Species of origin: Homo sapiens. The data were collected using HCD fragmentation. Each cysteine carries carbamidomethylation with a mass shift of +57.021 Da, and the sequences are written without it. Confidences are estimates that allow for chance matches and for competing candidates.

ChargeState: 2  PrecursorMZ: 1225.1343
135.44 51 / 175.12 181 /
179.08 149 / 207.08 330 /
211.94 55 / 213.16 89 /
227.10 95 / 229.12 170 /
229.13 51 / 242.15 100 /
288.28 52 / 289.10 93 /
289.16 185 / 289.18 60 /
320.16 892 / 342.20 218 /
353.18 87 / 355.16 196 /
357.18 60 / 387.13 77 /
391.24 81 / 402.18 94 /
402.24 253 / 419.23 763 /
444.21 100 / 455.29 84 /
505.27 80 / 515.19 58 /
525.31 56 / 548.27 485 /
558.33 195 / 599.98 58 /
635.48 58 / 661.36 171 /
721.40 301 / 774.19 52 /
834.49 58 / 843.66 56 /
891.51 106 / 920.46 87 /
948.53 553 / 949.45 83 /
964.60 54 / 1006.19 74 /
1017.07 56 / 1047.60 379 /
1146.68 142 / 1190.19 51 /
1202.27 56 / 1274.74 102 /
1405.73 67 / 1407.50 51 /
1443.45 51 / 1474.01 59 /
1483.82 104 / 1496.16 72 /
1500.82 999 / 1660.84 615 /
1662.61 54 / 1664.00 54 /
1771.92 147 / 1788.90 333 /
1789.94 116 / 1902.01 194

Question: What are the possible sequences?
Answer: [Carbamyl]-YLVEIQCPEQVVGGIYGVLNR
Estimated probability: 0.99

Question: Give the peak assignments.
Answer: 175.12: y1, 179.08: a1, 207.08: b1, 213.16: internal LV, 227.10: internal PE, 229.12: internal VE, 242.15: internal IQ, 289.10: internal QC, 289.16: y2, 320.16: b2, 342.20: internal LVE, 355.16: internal PEQ, 357.18: internal EQV, 387.13: internal CPE, 391.24: a3, 402.18: internal IQC, 402.24: y3, 419.23: b3, 455.29: internal LVEI, 515.19: internal QCPE, 548.27: b4, 558.33: y5, 661.36: b5, 721.40: y6, 834.49: y7, 891.51: y8, 948.53: y9, 949.45: b7, 1047.60: y10, 1146.68: y11, 1274.74: y12, 1483.82: y14-NH3, 1500.82: y14, 1660.84: y15, 1788.90: y16, 1902.01: y17

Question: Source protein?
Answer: Elongation factor 2 (EEF2, P13639), residues 745 to 765.

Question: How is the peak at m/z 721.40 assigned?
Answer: The ion observed at m/z 721.40 is y6. It represents the last 6 residues (YGVLNR), charge 1+.

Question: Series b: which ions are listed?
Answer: b1, b2, b3, b4, b5 and b7.

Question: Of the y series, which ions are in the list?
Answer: y1, y2, y3, y5, y6, y7, y8, y9, y10, y11, y12, y14, y15, y16 and y17.